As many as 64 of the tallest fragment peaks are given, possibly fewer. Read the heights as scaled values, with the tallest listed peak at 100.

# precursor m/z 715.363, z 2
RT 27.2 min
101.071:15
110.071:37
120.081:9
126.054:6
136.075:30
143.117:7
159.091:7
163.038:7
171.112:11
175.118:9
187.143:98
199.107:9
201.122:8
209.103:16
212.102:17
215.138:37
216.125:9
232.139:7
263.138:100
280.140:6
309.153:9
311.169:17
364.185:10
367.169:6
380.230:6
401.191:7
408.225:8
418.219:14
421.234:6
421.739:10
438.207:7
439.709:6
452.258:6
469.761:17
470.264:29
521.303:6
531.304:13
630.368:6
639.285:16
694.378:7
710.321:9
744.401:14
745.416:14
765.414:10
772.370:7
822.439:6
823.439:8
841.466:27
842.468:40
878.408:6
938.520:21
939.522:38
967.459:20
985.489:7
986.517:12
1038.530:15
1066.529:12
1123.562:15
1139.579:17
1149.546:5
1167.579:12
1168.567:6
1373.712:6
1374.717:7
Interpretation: RYGFDAVSAVTPF (prob. 0.70)
Precursor neutral mass: 1428.711 Da
Annotation:
imm(F)	120.081
imm(Y)	136.075
y2	263.138
y3	364.185
b8-18^2	439.709
b5	639.285
b6	710.321
b8-18	878.408
b9	967.459
a10	1038.530
b10	1066.529
a11	1139.579
b11	1167.579

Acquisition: Protein cleavage by trypsin. Fragmentation: HCD.